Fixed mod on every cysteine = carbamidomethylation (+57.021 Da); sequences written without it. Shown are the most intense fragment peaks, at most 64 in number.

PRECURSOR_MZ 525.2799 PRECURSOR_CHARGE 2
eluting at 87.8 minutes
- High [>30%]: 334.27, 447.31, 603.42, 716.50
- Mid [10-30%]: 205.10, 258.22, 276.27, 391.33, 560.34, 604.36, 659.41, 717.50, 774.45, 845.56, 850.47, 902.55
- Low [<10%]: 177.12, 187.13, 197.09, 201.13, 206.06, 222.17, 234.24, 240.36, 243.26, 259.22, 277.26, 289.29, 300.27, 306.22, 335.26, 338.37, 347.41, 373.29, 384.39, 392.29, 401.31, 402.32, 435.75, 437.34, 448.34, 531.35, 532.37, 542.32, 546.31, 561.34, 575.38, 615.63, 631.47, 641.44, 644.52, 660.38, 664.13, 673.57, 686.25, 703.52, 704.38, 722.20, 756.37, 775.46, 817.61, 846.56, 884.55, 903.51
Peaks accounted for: 177.12 (a2) | 187.13 (b2-H2O) | 205.10 (b2) | 258.22 (y2-H2O) | 276.27 (y2) | 306.22 (a3) | 334.27 (b3) | 391.33 (y3) | 392.29 (y3 iso1) | 447.31 (b4) | 448.34 (b4 iso1) | 532.37 (a5) | 542.32 (b5-H2O) | 560.34 (b5) | 561.34 (b5 iso1) | 603.42 (y5) | 604.36 (y5 iso1) | 631.47 (a6) | 641.44 (b6-H2O) | 659.41 (b6) | 660.38 (b6 iso1) | 716.50 (y6) | 717.50 (y6 iso1) | 756.37 (b7-H2O) | 774.45 (b7) | 775.46 (b7 iso1) | 845.56 (y7) | 846.56 (y7 iso1) | 902.55 (y8)
Possible peptides:
1) FGEIIVDEK | 0.99
Elemental formula: C48H76N10O16
Precursor mass error: +1.1 ppm
Share of listed intensity explained: 82%
Neutral mass: 1048.545 Da
Order taken from the database: E8-K9

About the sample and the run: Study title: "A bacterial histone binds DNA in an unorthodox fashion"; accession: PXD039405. Recorded for this sample: organism: Bdellovibrio bacteriovorus; material: cells; extract: sucrose gradient top fraction (soluble cytosolic proteins); method: LTQ Orbitrap Velos, CID, 120 min stepped gradient. Enzyme used for proteolysis: trypsin. Fragmented by CID. Fragment masses are of low resolution, good to about 0.5 m/z.